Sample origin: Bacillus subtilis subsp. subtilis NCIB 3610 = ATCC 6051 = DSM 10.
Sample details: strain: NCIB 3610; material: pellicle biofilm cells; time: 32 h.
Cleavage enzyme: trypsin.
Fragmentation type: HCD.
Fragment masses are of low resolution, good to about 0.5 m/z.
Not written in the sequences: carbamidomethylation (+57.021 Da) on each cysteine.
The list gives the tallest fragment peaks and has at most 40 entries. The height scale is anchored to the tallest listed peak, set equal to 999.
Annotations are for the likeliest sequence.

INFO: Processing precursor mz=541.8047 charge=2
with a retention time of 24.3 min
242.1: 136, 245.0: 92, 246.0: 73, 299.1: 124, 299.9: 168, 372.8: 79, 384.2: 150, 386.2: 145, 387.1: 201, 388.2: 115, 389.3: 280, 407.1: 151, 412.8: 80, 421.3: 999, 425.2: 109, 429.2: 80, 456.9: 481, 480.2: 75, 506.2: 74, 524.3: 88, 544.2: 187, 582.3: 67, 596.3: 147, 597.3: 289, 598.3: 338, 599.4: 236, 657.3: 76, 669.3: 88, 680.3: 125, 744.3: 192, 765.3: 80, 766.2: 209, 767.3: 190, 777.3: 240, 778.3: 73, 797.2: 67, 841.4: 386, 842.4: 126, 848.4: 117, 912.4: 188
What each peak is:
m/z 407.1: y3 +M(+15.99)IK
m/z 544.2: y4 +H
m/z 657.3: y5 +I
m/z 744.3: y6 +S
m/z 372.8: y6^2+
m/z 841.4: y7 +P
m/z 421.3: y7^2+
m/z 912.4: y8 +A
m/z 456.9: y8^2+
m/z 506.2: y9^2+ +V
m/z 242.1: b3 +AVA
m/z 842.4: y7 iso1
Peptide: AVAPSIHM(+15.99)IK (prob. 0.99)
Modified residues: oxidation on M8 | Molecular formula: C48H83N13O13S | Share of listed intensity explained: 43% | Cleavages seen: 7 of 9 | Protein: Stage IV sporulation protein A (spoIVA, P35149) | Residues: 395-404 | Taxon: Bacillus subtilis | Neutral mass: 1081.595 Da | Order not shown by the fragments: M8-K10